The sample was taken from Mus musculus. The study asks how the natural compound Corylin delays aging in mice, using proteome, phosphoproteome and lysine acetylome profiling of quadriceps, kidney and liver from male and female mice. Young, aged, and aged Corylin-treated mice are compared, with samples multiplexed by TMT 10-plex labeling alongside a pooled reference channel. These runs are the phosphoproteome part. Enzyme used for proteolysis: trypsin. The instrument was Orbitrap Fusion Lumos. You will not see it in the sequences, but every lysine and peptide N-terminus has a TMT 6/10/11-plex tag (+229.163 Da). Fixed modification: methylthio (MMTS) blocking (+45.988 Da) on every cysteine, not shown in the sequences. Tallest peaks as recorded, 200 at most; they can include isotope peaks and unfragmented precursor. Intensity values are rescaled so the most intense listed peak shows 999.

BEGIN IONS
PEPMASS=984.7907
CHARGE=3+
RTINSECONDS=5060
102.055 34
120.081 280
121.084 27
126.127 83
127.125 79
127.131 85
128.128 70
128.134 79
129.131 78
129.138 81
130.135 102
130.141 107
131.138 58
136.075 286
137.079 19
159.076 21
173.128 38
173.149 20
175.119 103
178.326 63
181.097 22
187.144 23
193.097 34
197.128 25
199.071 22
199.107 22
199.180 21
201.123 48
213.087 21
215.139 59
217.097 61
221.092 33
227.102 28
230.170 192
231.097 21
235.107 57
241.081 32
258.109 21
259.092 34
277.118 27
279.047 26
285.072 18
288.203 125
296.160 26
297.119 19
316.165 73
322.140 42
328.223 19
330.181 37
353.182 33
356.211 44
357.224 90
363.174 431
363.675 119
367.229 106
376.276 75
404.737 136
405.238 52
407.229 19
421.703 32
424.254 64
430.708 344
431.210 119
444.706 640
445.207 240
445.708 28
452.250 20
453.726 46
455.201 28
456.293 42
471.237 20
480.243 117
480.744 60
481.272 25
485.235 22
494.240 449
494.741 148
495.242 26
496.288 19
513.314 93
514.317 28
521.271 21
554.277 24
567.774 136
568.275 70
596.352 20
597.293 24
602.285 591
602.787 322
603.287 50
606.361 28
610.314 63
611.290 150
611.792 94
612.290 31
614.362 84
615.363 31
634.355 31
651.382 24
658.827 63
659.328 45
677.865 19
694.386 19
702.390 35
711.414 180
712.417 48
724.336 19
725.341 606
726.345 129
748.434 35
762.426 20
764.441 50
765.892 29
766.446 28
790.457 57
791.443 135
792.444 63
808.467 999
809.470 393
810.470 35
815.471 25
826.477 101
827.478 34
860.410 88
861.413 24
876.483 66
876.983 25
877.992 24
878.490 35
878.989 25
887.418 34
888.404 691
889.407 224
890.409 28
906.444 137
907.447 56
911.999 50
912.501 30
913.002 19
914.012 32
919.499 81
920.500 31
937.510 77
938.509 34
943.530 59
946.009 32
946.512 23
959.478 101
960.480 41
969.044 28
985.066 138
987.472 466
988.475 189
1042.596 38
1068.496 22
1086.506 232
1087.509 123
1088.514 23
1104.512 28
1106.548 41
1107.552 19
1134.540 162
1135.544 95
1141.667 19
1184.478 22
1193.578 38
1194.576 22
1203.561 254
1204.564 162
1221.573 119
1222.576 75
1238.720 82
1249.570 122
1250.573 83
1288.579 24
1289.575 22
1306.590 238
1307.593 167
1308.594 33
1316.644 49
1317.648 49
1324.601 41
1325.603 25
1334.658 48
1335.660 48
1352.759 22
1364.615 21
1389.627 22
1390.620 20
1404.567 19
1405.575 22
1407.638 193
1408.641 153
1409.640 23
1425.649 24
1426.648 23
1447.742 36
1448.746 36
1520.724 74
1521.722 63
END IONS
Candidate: HGGEDYVFSLLTGYCEPPTGVS(+79.97)LR [firm, 98%]
Molecular formula: C125[13C]4H196N30[15N]O42PS2; Calculated monoisotopic mass: 2951.3438 Da; Mass error: +2.2 ppm; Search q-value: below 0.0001; Protein match: Cytochrome c1, heme protein, mitochondrial (Cyc1, Q9D0M3); Position in protein: 205-228; Protein's organism: Mus musculus
Fragment matches: 175.119 y1, 288.203 y2, 455.201 y3, 611.290 y5, 906.444 y8, 453.726 y8 2+, 1184.478 y10, 1404.567 y12, 367.229 b1, 424.254 b2, 481.272 b3, 610.314 b4, 725.341 b5, 363.174 b5 2+, 888.404 b6, 444.706 b6 2+, 987.472 b7, 494.240 b7 2+, 1134.540 b8, 567.774 b8 2+, 1221.573 b9, 1334.658 b10, 1447.742 b11, 1389.627 b23 2+, 357.224 y3-H3PO4, 456.293 y4-H3PO4, 513.314 y5-H3PO4, 614.362 y6-H3PO4, 711.414 y7-H3PO4, 356.211 y7-H3PO4 2+, 808.467 y8-H3PO4, 404.737 y8-H3PO4 2+, 937.510 y9-H3PO4, 1086.506 y10-H3PO4, 1306.590 y12-H3PO4, 1407.638 y13-H3PO4, 1520.724 y14-H3PO4, 485.235 b7-H2O 2+, 1203.561 b9-H2O, 602.285 b9-H2O 2+, 1316.644 b10-H2O, 658.827 b10-H2O 2+, 765.892 b12-H2O 2+, 860.410 a6, 959.478 a7, 1106.548 a8, 1193.578 a9, 159.076 internal TG, 173.128 internal SL-CO, 181.097 internal PT-H2O, 187.144 internal LT-CO, 193.097 internal GY-CO, 197.128 internal LT-H2O, 199.107 internal PT, 201.123 internal SL, 215.139 internal LT, 217.097 internal FS-H2O, 221.092 internal GY, 227.102 internal EP, 235.107 internal FS, 279.047 internal CE, 296.160 internal PPT, 322.140 internal TGY, 328.223 internal LLT, 353.182 internal PPTG, 452.250 internal PPTGV, 102.055 immonium E, 120.081 immonium F, 136.075 immonium Y, 230.170 whole tag, 126.127 reporter, 127.125 reporter, 127.131 reporter, 128.128 reporter, 128.134 reporter, 129.131 reporter, 129.138 reporter, 130.135 reporter, 130.141 reporter, 131.138 reporter, 121.084 immonium F 13C, 137.079 immonium Y 13C, 363.675 b5 2+ 13C, 405.238 y8-H3PO4 2+ 13C, 445.207 b6 2+ 13C, 445.708 b6 2+ 13C2, 494.741 b7 2+ 13C, 495.242 b7 2+ 13C2, 514.317 y5-H3PO4 13C, 568.275 b8 2+ 13C, 602.787 b9-H2O 2+ 13C, 603.287 b9-H2O 2+ 13C2, 612.290 y5 13C, 615.363 y6-H3PO4 13C, 659.328 b10-H2O 2+ 13C, 712.417 y7-H3PO4 13C, 726.345 b5 13C, 809.470 y8-H3PO4 13C, 810.470 y8-H3PO4 13C2, 861.413 a6 13C, 889.407 b6 13C, 890.409 b6 13C2, 907.447 y8 13C, 938.509 y9-H3PO4 13C, 960.480 a7 13C, 988.475 b7 13C, 1087.509 y10-H3PO4 13C, 1088.514 y10-H3PO4 13C2, 1107.552 a8 13C, 1135.544 b8 13C, 1194.576 a9 13C, 1204.564 b9-H2O 13C, 1222.576 b9 13C, 1307.593 y12-H3PO4 13C, 1308.594 y12-H3PO4 13C2, 1317.648 b10-H2O 13C, 1335.660 b10 13C, 1405.575 y12 13C, 1408.641 y13-H3PO4 13C, 1409.640 y13-H3PO4 13C2, 1448.746 b11 13C, 1521.722 y14-H3PO4 13C